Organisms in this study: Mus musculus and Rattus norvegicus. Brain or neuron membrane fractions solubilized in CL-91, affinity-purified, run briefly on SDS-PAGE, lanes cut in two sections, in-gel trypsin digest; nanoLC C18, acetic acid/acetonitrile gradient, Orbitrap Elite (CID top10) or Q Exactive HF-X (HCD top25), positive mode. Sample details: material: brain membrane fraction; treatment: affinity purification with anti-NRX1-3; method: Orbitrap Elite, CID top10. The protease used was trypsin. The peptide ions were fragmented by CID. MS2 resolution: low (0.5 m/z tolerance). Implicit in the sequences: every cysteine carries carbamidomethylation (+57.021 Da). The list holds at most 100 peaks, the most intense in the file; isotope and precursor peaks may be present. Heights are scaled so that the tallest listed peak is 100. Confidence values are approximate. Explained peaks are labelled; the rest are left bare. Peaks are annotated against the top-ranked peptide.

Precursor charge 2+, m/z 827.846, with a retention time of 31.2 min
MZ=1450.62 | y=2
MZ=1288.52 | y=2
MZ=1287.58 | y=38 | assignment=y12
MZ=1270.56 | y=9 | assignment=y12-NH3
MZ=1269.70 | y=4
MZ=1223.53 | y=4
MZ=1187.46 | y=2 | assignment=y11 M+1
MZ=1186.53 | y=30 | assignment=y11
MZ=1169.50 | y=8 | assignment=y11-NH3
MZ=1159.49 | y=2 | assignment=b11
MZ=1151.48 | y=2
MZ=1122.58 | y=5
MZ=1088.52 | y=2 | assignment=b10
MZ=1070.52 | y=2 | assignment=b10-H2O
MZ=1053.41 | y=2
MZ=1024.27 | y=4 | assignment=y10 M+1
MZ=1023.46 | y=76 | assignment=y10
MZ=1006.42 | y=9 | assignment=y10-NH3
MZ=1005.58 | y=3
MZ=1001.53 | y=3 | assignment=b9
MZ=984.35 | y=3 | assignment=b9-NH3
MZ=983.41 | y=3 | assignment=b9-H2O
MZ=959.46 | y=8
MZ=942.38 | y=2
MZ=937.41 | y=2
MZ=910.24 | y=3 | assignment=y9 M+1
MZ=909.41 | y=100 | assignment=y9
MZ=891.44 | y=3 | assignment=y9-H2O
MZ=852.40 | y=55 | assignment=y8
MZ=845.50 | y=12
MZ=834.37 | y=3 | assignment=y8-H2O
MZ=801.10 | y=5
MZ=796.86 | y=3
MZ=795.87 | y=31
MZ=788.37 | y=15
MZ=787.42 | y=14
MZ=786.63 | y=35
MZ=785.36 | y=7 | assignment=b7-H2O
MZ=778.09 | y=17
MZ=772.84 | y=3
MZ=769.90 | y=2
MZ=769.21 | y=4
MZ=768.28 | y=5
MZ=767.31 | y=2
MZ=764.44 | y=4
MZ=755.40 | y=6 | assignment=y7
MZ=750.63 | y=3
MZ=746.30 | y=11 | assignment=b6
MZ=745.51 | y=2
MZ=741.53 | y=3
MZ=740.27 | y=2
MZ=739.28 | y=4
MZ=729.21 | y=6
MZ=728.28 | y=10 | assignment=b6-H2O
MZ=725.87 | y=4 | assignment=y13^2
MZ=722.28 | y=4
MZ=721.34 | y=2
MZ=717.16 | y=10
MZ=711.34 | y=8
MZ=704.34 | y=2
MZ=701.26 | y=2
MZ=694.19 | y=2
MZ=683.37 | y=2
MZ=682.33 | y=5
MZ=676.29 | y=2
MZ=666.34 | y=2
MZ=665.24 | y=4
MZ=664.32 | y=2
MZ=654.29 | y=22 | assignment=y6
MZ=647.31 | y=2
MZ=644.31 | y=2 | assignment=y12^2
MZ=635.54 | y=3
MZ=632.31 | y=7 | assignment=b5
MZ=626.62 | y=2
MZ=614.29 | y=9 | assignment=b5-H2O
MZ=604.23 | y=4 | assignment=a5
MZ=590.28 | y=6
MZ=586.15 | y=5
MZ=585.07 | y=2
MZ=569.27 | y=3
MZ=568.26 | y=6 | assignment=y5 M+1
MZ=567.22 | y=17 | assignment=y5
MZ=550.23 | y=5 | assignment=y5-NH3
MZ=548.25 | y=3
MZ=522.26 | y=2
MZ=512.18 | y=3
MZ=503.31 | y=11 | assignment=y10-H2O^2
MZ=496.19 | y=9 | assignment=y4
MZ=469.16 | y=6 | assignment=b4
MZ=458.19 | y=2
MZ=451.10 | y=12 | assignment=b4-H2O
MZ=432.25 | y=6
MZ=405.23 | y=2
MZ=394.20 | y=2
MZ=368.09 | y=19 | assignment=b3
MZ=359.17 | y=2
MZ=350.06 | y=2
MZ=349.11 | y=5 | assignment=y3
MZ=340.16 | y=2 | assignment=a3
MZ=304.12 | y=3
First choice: M[Oxidation]GYTYNGPTSAM[Oxidation]SSR
Assignment confidence: 0.99
PTMs: oxidation on M1 and oxidation on M12
Formula: C67H103N19O26S2
Matched intensity: 64%
Backbone bonds with an ion: 11 of 14
Organism: Mus musculus